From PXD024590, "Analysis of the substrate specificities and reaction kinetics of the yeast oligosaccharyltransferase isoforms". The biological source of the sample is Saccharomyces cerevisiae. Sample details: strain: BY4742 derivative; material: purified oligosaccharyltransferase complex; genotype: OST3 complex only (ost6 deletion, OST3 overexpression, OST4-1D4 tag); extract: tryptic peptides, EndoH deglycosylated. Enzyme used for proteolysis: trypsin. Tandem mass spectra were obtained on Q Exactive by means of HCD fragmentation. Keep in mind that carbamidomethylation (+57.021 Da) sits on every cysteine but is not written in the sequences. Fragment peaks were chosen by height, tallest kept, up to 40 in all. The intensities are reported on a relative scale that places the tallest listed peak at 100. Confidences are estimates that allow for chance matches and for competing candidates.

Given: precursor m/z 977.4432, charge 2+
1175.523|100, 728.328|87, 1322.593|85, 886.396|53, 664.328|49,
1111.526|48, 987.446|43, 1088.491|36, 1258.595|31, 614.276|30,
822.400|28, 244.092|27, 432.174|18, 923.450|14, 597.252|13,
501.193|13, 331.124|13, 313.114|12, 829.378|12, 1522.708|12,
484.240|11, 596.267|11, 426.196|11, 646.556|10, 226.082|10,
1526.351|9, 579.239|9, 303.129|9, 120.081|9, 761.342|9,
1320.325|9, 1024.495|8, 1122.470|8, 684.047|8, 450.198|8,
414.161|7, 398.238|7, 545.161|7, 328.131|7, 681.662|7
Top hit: STNESLFSTTGTPM[Oxidation]SSYK (0.99)
Modified residues: oxidation on M14
Precursor mass error: +2.3 ppm
Matched intensity: 86%
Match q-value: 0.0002
Protein match: Uncharacterized protein YEL043W (YEL043W, P32618)
Residues: 698-715
Order not shown by the fragments: S1-N3, S5-L6, P13-M14, S15-K18
Peaks accounted for:
484.240	y4
728.328	y6
829.378	y7
886.396	y8
987.446	y9
1088.491	y10
1175.523	y11
1322.593	y12
1522.708	y14
303.129	b3
432.174	b4
664.328	y6-CH4SO
822.400	y8-CH4SO
923.450	y9-CH4SO
1024.495	y10-CH4SO
1111.526	y11-CH4SO
1258.595	y12-CH4SO
414.161	b4-H2O
501.193	b5-H2O
614.276	b6-H2O
761.342	b7-H2O
226.082	int. NE-H2O
244.092	int. NE
313.114	int. NES-H2O
331.124	int. NES
120.081	imm(F)